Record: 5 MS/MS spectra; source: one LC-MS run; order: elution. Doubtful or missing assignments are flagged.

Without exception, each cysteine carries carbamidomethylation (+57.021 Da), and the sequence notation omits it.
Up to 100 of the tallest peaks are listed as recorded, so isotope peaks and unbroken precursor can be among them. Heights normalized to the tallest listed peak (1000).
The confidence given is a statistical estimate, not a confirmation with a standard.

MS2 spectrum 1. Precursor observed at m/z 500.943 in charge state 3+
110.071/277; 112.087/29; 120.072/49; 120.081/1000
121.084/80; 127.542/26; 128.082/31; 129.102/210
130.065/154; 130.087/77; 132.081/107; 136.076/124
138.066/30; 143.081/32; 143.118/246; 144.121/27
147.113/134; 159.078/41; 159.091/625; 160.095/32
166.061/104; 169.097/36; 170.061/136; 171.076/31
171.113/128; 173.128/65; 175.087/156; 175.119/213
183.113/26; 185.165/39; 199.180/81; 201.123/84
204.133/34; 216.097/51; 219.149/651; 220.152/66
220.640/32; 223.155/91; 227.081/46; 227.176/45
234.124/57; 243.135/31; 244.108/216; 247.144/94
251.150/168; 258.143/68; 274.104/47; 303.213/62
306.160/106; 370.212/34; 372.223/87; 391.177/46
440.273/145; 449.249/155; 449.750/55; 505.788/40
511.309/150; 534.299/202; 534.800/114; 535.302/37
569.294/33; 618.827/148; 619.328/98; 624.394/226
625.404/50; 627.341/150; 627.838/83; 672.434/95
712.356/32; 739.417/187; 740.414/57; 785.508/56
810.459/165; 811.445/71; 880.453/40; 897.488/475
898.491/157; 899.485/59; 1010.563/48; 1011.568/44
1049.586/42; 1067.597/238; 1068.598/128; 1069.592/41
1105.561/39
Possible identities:
  VFWGLSADLAHKR as its M+1 isotope, 99%
Matched peaks:
  110.07 immonium H
  112.09 immonium R-17
  120.08 immonium F
  121.08 immonium F isotope
  143.12 int. GL-28
  144.12 int. GL-28 isotope
  159.08 int. SA
  159.09 immonium W
  160.10 immonium W isotope
  171.11 int. GL
  173.13 int. LS-28
  175.12 y1
  183.11 int. LS-18
  201.12 int. LS
  219.15 a2
  220.15 a2 isotope
  220.64 y3^2
  244.11 int. WG
  247.14 b2
  258.14 int. GLS
  274.10 int. SAD
  303.21 y2
  370.21 y6^2
  391.18 int. FWG
  440.27 y3
  449.25 y8^2
  449.75 y8^2 isotope
  505.79 y9^2
  511.31 y4
  534.30 y10^2
  534.80 y10^2 isotope
  535.30 y10^2 2nd isotope
  618.83 y11-17^2
  619.33 y11-17^2 isotope
  624.39 y5
  625.40 y5 isotope
  627.34 y11^2
  627.84 y11^2 isotope
  739.42 y6
  740.41 y6 isotope
  810.46 y7
  880.45 y8-17
  897.49 y8
  898.49 y8 isotope
  1010.56 y9
  1011.57 y9 isotope
  1049.59 y10-18
  1067.60 y10
  1068.60 y10 isotope
  1069.59 y10 2nd isotope

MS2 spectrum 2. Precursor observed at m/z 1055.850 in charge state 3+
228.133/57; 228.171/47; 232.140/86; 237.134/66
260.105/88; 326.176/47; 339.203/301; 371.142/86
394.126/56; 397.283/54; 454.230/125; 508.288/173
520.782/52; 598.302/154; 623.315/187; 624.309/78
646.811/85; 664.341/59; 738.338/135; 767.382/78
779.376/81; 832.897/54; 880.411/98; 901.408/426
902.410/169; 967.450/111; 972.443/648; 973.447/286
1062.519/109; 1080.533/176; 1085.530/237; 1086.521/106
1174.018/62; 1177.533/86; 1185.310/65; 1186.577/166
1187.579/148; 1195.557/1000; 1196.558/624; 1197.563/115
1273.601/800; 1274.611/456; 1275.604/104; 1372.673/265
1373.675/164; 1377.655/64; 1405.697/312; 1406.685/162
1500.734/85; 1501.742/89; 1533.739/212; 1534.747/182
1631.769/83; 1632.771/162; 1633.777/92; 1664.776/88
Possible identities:
  HVGIQEDTSLDPLQMQVSTLAYDDYIGR as its M+1 isotope, 99%
Matched peaks:
  228.13 int. QV
  232.14 y2
  237.13 b2
  260.11 int. QM
  339.20 int. PLQ
  394.13 int. YDD
  454.23 int. DPLQ
  508.29 y4
  598.30 int. PLQMQ
  623.32 y5
  646.81 b12^2
  664.34 b6
  738.34 y6
  767.38 b14^2
  779.38 b7
  832.90 b15^2
  880.41 b8
  901.41 y7
  902.41 y7 isotope
  967.45 b9
  972.44 y8
  973.45 y8 isotope
  1062.52 b10-18
  1080.53 b10
  1085.53 y9
  1186.58 y10
  1187.58 y10 isotope
  1195.56 b11
  1196.56 b11 isotope
  1197.56 b11 2nd isotope
  1273.60 y11
  1274.61 y11 isotope
  1275.60 y11 2nd isotope
  1372.67 y12
  1373.68 y12 isotope
  1405.70 b13
  1500.73 y13
  1501.74 y13 isotope
  1533.74 b14
  1534.75 b14 isotope
  1631.77 y14
  1632.77 y14 isotope
  1633.78 y14 2nd isotope
  1664.78 b15

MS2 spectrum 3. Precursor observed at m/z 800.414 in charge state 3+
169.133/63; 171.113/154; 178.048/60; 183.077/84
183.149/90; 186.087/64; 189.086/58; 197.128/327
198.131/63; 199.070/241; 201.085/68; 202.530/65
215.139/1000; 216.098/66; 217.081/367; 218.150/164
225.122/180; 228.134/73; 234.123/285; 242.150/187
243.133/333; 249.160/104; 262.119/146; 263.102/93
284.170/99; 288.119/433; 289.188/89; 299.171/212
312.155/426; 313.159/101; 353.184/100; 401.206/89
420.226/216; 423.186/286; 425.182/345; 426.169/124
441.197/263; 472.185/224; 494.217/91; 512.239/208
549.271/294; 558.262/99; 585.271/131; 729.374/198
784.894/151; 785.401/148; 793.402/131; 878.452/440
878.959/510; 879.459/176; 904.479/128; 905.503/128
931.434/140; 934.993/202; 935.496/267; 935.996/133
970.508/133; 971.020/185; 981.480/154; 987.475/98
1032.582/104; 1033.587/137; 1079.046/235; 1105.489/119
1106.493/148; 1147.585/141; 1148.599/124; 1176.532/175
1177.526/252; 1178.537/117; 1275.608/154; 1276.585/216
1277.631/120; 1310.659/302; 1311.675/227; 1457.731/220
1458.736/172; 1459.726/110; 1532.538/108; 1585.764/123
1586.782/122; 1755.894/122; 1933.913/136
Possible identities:
  ELSEALGIQFYDKELIEMAAK as its M+1 isotope, 99%
Matched peaks:
  171.11 int. LG
  183.08 int. EA-18
  189.09 int. SE-28
  199.07 int. SE-18
  201.09 int. EA
  215.14 a2
  217.08 int. SE
  218.15 y2
  225.12 b2-18
  242.15 int. IQ
  243.13 b2
  288.12 int. SEA
  289.19 y3
  299.17 int. GIQ
  312.16 b3-18
  313.16 b3-18 isotope
  420.23 y4
  441.20 b4-18
  512.24 b5-18
  549.27 y5
  729.37 y12^2
  784.89 y13-17^2
  785.40 y13-17^2 isotope
  793.40 y13^2
  878.45 y15^2
  878.96 y15^2 isotope
  879.46 y15^2 2nd isotope
  904.48 y8
  934.99 y16^2
  935.50 y16^2 isotope
  936.00 y16^2 2nd isotope
  970.51 y17^2
  981.48 b17-17^2
  1032.58 y9
  1033.59 y9 isotope
  1147.59 y10
  1310.66 y11
  1457.73 y12
  1458.74 y12 isotope
  1585.76 y13
  1755.89 y15

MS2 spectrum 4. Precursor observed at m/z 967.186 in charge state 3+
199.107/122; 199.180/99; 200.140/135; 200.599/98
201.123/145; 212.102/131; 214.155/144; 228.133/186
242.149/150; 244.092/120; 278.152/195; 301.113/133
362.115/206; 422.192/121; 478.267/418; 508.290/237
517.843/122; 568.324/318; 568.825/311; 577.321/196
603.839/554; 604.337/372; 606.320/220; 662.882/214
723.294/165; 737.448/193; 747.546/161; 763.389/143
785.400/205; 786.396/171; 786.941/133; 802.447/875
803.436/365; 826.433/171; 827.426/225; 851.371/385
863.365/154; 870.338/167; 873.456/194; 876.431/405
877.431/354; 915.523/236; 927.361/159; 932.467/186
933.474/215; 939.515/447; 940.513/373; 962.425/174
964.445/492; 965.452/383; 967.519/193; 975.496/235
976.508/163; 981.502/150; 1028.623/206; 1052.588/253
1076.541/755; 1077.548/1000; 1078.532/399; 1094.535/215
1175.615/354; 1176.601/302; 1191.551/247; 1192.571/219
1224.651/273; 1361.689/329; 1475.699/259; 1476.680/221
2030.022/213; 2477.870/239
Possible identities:
  IPTPAGSTTILTAVVDGQVTVDQVNAAMK as its M+2 isotope, 85%
Matched peaks:
  278.15 y2
  301.11 int. DGQ
  606.32 b7-18
  826.43 b9
  876.43 y8
  877.43 y8 isotope
  939.52 b10
  940.51 b10 isotope
  975.50 y9
  976.51 y9 isotope
  1052.59 b11
  1076.54 y10
  1077.55 y10 isotope
  1175.62 y11
  1475.70 y14

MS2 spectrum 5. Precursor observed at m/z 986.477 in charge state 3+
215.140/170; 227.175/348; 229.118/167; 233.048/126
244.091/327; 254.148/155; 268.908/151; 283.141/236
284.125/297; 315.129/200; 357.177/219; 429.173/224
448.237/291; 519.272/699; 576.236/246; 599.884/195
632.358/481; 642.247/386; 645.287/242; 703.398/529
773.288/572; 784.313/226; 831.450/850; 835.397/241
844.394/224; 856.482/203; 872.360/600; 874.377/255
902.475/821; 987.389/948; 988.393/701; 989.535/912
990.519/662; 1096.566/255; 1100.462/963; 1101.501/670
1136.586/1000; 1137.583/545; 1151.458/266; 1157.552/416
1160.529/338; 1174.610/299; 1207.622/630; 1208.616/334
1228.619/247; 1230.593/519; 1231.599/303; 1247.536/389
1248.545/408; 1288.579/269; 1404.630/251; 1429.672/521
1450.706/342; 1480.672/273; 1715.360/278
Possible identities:
  VGGPADFLVRPETIEQFIDVMCFCR as its M+1 isotope, 75%
  VGGPADFLVRPETIEQ[Deamidated]FIDVMCFCR, 15%
Either deamidation, or the instrument picked a heavier isotope.
Matched peaks for the leading candidate:
  642.25 y4
  773.29 y5
  872.36 y6
  1100.46 y8
  1230.59 y19^2
  1247.54 y9
  1248.55 y9 isotope

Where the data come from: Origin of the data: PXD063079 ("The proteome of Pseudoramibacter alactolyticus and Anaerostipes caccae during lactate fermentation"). The study covers Anaerostipes caccae and Pseudoramibacter alactolyticus. Mid-exponential cell pellets lysed by bead beating in deoxycholate/B-PER, TCA precipitation, reduction/alkylation, trypsin digestion, C18 tip cleanup; label-free nanoLC-MS/MS on Q Exactive, C18, positive mode, Top10 DDA. The sample: material: cells; time: mid-exponential phase. The protease used was trypsin. Instrument: Q Exactive, HCD.